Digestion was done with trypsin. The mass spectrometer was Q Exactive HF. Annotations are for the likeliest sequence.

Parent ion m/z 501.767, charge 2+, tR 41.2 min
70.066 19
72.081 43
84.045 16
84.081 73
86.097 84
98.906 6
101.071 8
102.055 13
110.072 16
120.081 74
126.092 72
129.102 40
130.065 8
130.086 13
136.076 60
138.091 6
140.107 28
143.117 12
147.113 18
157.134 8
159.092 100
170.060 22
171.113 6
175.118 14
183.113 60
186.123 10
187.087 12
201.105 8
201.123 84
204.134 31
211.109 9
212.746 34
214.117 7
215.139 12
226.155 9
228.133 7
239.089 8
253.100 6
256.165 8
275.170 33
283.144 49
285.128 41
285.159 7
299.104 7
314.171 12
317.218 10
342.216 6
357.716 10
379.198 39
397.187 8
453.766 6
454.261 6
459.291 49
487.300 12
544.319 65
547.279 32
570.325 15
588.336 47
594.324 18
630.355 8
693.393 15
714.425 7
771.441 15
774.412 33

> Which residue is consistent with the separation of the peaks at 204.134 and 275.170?
A difference of 71.036 is observed; it matches alanine (A), residue mass 71.037.

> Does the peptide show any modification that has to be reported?
Yes. The peptide carries the following: propionylation on K5.

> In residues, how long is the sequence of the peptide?
It has 8 residues.

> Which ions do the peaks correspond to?
y1: 147.113
y2: 204.134
y3: 275.170
y4: 459.291
y5: 588.336
y6: 774.412
y1-H2O: 129.102
y1-NH3: 130.086
y2-H2O: 186.123
y5-H2O: 570.325
y6-NH3++: 379.198
b2-H2O: 211.109
b3-H2O: 397.187
a1: 102.055
a2: 201.123
imm. V: 72.081
imm. E-H2O: 84.045
imm. K-NH3: 84.081
imm. W: 159.092

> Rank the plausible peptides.
EVWEK[Propionyl]AGK
Confidence: 90%
Next best: n/a

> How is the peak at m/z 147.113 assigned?
m/z 147.113 corresponds to y1, i.e. the last residue (K), charge 1+.